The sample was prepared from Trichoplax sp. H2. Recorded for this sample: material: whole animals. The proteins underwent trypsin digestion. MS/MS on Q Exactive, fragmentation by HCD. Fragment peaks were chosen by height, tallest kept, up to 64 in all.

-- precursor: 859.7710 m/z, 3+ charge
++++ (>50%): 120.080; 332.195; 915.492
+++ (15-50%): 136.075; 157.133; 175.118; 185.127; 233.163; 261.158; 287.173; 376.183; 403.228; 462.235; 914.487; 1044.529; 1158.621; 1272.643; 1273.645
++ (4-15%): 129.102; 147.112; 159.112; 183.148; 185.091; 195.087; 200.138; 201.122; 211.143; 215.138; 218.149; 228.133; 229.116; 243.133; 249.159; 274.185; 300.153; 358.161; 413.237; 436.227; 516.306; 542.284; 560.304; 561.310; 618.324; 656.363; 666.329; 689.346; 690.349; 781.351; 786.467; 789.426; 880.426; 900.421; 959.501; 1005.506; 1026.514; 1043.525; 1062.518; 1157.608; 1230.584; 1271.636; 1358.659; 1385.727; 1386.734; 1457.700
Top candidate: GHLQPLGQAGPLIESAQVDGFPSMK (confidence 90%)
PTMs: none
Chemical formula: C114H181N31O35S
Calculated mass: 2576.3057 Da
Share of listed intensity explained: 18%
Cleavages seen: 8 of 24
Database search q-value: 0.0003
Measured neutral mass: 2576.291 Da
Order taken from the database: G1-H2, L3-Q4, P5-G10, P11-Q17, G20-F21, P22-M24
Explained peaks:
- 147.112: y_1
- 462.235: y_4
- 666.329: y_6
- 781.351: y_7
- 880.426: y_8
- 195.087: b_2
- 436.227: b_4
- 959.501: b_10
- 129.102: y_1-H2O
- 120.080: imm. F
Likely also present: ALFIDLEPTVVDEVR (2+, m/z 858.47): y_1 175.118, b_2 185.127, y_2 274.185, b_3 332.195, y_3 403.228, b_5 560.304, y_8 914.487, y_9 1043.525, y_11 1271.636